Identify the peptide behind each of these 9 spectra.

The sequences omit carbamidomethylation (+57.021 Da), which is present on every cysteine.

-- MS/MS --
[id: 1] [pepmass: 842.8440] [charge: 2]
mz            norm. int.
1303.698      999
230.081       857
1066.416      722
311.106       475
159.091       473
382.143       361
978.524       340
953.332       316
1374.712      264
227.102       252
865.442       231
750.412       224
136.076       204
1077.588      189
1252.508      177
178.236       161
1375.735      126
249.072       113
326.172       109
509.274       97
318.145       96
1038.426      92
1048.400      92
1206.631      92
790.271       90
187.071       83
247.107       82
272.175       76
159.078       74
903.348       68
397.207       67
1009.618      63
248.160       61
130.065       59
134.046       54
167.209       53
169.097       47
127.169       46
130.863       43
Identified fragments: 134.046 (y1 +D); 249.072 (y2 +D); 318.145 (b3 +YPG); 953.332 (b9); 1066.416 (b10 +I); 1048.400 (b10-H2O); 1038.426 (a10); 136.076 (immonium Y); 159.091 (immonium W)
Top hit: YPGGDCTSDIWLADD
Probability: 90%
Alternative assignments: none
Elemental formula: C72H101N17O28S
Theoretical neutral mass: 1683.6723 Da
Order not fixed by the main ion series: Y1-G3, G4-D9, W11-A13

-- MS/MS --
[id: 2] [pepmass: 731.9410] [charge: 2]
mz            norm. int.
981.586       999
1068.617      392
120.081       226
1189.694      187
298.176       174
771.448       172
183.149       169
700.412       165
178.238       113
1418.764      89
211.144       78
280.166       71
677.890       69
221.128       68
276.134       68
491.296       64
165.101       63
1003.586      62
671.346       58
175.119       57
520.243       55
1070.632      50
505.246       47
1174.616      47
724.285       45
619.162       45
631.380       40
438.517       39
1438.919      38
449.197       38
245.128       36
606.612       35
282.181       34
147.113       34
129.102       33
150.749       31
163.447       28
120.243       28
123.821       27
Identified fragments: 175.119 (y1 +R); 700.412 (y8); 771.448 (y9 +A); 981.586 (y11 +PL); 491.296 (y11++); 1068.617 (y12 +S); 282.181 (b3 +LAP); 183.149 (int. PL-CO); 211.144 (int. PL); 280.166 (int. PLS-H2O); 298.176 (int. PLS)
Top hit: LAPLSPLAGGVLAGAR
Probability: 90%
Alternative assignments: none
Elemental formula: C66H115N19O18
Theoretical neutral mass: 1461.8667 Da
Order not fixed by the main ion series: L1-P3, P6-L7, G9-A15

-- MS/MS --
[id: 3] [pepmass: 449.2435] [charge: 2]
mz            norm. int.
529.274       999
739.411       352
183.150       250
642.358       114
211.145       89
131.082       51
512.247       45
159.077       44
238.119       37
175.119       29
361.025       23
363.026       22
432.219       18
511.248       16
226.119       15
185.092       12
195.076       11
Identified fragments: 175.119 (y1 +R); 432.219 (y3 +QE); 529.274 (y4 +P); 642.358 (y5 +L); 739.411 (y6 +P); 159.077 (b2 +AS); 512.247 (y4-NH3); 238.119 (b3-H2O); 131.082 (a2); 183.150 (int. PL-CO); 185.092 (int. SP); 211.145 (int. PL); 226.119 (int. PQ)
Top hit: ASPLPQER
Probability: 99%
Alternative assignments: none
Elemental formula: C38H64N12O13
Theoretical neutral mass: 896.4716 Da
Order not fixed by the main ion series: A1-S2, Q6-E7

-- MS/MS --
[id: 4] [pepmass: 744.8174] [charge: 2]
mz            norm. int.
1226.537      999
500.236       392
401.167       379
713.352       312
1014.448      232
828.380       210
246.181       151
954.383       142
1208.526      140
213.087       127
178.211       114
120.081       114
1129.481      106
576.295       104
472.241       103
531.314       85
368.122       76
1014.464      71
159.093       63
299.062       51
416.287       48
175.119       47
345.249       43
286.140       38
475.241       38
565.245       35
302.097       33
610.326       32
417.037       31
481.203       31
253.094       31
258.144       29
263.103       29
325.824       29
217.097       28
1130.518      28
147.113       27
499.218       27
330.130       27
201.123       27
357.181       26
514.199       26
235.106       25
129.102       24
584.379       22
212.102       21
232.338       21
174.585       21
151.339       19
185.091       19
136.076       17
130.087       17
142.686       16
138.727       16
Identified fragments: 175.119 (y1 +R); 475.241 (y3 +WN); 576.295 (y4 +T); 713.352 (y5 +H); 357.181 (y5++); 828.380 (y6 +D); 1014.448 (y7 +W); 1129.481 (y8 +D); 565.245 (y8++); 1226.537 (y9 +P); 263.103 (b2 +FD); 499.218 (y7-NH3++); 1208.526 (y9-H2O); 235.106 (a2); 185.091 (int. DP-CO); 213.087 (int. DP); 253.094 (int. DH); 120.081 (immonium F); 159.093 (immonium W)
Top hit: FDPDWDHTWNR
Probability: 99%
Alternative assignments: none
Elemental formula: C68H85N19O20
Theoretical neutral mass: 1487.6218 Da
Order not fixed by the main ion series: F1-D2, W9-N10

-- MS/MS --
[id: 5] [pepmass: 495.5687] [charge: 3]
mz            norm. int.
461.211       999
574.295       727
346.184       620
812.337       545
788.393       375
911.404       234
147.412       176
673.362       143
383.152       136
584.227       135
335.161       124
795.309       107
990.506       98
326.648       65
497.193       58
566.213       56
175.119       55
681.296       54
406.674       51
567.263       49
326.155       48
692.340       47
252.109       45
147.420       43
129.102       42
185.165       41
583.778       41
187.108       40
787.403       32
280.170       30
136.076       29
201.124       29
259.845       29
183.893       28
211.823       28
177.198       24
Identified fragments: 175.119 (y1 +R); 346.184 (y3 +GN); 461.211 (y4 +D); 574.295 (y5 +L); 673.362 (y6 +V); 788.393 (y7 +D); 383.152 (b3 +MNH); 497.193 (b4 +N); 584.227 (b5 +S); 812.337 (b7 +ID); 406.674 (b7++); 911.404 (b8 +V); 566.213 (b5-H2O); 795.309 (b7-NH3); 201.124 (int. SI); 252.109 (int. NH)
Top hit: MNHNSIDVLDGNR
Probability: 99%
Alternative assignments: none
Elemental formula: C59H97N21O22S
Theoretical neutral mass: 1483.6838 Da
Order not fixed by the main ion series: M1-H3, G11-N12

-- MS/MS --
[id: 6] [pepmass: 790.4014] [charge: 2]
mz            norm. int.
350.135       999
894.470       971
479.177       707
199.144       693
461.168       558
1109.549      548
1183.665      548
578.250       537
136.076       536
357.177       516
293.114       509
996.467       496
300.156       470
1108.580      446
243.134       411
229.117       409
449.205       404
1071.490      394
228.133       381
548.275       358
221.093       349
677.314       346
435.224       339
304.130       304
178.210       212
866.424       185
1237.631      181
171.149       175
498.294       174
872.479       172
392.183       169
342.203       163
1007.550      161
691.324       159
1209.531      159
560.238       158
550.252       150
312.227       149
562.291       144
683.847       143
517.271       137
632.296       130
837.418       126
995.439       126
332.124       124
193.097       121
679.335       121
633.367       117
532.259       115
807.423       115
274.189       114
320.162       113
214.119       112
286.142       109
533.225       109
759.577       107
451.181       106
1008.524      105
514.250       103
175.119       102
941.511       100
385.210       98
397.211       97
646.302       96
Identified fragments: 175.119 (y1 +R); 274.189 (y2 +V); 679.335 (y5 +FEE); 807.423 (y6 +K); 894.470 (y7 +S); 1007.550 (y8 +I); 1108.580 (y9 +T); 1237.631 (y10 +E); 683.847 (y11++ +E); 214.119 (b3 +GGV)
Top hit: GGVEETISKFEEVR
Probability: 90%
Alternative assignments: none
Elemental formula: C68H110N18O25
Theoretical neutral mass: 1578.7890 Da
Order not fixed by the main ion series: G1-V3, F10-E12

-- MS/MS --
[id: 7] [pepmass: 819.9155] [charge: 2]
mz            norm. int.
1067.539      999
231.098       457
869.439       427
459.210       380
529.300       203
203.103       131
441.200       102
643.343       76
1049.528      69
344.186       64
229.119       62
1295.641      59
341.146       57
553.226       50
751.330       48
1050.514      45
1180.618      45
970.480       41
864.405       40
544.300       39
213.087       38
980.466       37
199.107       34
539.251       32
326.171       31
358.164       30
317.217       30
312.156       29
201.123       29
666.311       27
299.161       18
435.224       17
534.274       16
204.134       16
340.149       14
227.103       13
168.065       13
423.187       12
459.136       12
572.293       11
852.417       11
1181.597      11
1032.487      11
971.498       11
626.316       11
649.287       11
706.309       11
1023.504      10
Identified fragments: 204.134 (y2 +GK); 317.217 (y3 +L); 529.300 (y5 +PD); 643.343 (y6 +N); 869.439 (y8 +PE); 435.224 (y8++); 970.480 (y9 +T); 1067.539 (y10 +P); 534.274 (y10++); 1180.618 (y11 +I); 1295.641 (y12 +D); 231.098 (b2 +TE); 344.186 (b3 +I); 459.210 (b4 +D); 572.293 (b5 +I); 626.316 (y6-NH3); 852.417 (y8-NH3); 1049.528 (y10-H2O); 1050.514 (y10-NH3); 213.087 (b2-H2O); 326.171 (b3-H2O); 441.200 (b4-H2O); 203.103 (a2); 544.300 (a5); 199.107 (int. PT); 201.123 (int. ID-CO); 227.103 (int. PE); 229.119 (int. ID); 340.149 (int. EID-H2O); 341.146 (int. PEN); 358.164 (int. EID); 539.251 (int. PTPEN); 553.226 (int. PENPD); 666.311 (int. PENPDL)
Top hit: TEIDIPTPENPDLGK
Probability: 99%
Alternative assignments: none
Elemental formula: C71H115N17O27
Theoretical neutral mass: 1637.8148 Da
Order not fixed by the main ion series: T1-E2, P8-E9, P11-D12, G14-K15

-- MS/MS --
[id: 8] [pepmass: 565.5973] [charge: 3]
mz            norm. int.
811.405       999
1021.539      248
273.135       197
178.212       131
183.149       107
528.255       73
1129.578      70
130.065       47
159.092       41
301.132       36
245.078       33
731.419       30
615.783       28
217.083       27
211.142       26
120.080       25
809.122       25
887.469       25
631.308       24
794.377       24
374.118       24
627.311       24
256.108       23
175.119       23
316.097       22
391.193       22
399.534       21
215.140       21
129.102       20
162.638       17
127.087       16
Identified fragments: 175.119 (y1 +R); 391.193 (y3 +SE); 528.255 (y4 +H); 627.311 (y5 +V); 811.405 (y7 +PS); 1021.539 (y9 +PI); 301.132 (b2 +NW); 794.377 (y7-NH3); 631.308 (y11-H2O++); 273.135 (a2); 183.149 (int. PI-CO); 211.142 (int. PI); 217.083 (int. SE); 245.078 (int. DE); 374.118 (int. DEE); 159.092 (immonium W)
Top hit: NWDEEPIPSVHSER
Probability: 99%
Alternative assignments: none
Elemental formula: C73H107N21O26
Theoretical neutral mass: 1693.7696 Da
Order not fixed by the main ion series: N1-W2, D3-E5, P6-I7, P8-S9, S12-E13

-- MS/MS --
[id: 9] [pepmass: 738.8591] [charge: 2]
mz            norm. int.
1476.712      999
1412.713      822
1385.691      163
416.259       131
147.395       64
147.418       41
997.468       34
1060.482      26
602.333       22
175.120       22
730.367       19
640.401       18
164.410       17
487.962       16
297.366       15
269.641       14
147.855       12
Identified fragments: 175.120 (y1 +R); 416.259 (y4 +GAL); 602.333 (y6 +AD); 1060.482 (y10); 1476.712 (p)
Top hit: M(+15.99)LREEAEADGALR
Probability: 90%
Alternative assignments: none
Elemental formula: C59H101N19O23S
Theoretical neutral mass: 1475.7038 Da
Order not fixed by the main ion series: M1-R3, E4-E7, A8-D9, G10-L12

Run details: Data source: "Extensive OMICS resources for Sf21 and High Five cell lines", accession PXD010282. The study's record names Spodoptera frugiperda and Trichoplusia ni. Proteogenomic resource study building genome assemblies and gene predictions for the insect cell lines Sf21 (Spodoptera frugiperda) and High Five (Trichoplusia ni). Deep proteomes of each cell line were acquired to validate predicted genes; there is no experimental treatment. The enzyme used for digestion was trypsin. Where isotope peaks gave a fragment's charge, it was converted to its singly charged m/z.